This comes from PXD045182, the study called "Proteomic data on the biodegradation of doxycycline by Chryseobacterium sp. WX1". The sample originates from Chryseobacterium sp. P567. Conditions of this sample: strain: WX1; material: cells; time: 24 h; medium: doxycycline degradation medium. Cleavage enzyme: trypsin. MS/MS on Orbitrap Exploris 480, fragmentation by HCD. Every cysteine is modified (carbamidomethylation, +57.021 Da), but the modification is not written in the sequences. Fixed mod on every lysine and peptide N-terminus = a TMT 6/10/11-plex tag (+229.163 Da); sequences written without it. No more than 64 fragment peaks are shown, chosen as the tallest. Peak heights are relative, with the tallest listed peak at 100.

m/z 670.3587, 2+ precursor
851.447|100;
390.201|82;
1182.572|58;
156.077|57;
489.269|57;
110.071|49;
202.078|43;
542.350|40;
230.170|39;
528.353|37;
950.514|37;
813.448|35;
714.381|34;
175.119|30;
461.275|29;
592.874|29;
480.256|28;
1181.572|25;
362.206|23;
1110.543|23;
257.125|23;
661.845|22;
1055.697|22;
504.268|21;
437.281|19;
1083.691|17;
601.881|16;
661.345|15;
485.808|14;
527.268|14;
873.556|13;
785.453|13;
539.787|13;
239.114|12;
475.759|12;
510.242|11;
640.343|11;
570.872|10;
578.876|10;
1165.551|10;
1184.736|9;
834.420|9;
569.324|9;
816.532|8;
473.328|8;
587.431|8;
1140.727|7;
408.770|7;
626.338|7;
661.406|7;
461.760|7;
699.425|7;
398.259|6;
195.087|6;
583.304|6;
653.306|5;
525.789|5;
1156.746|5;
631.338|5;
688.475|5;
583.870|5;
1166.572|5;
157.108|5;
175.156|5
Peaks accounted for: 175.12 [y1 +R]; 527.27 [y5]; 626.34 [y6 +V]; 851.45 [y8 +PQ]; 390.20 [b1 +C]; 489.27 [b2 +V]; 714.38 [b4 +PQ]; 813.45 [b5 +V]; 950.51 [b6 +H]; 475.76 [b6^2]; 504.27 [b7^2 +G]; 539.79 [b8^2 +A]; 583.30 [b9^2 +S]; 157.11 [y1-18]; 510.24 [y5-17]; 834.42 [y8-17]; 362.21 [a1]; 461.28 [a2]; 785.45 [a5]; 661.85 [parent-17^2]; 195.09 [internal HG]; 110.07 [imm. H]; 230.17 [tag ion]
Interpretation: CVPQVHGASR (99%)
Formula: C53[13C]4H95N18[15N]O16S; Monoisotopic mass: 1338.7029 Da; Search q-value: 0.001; Precursor neutral mass: 1338.703 Da; Order not fixed by the main ion series: P3-Q4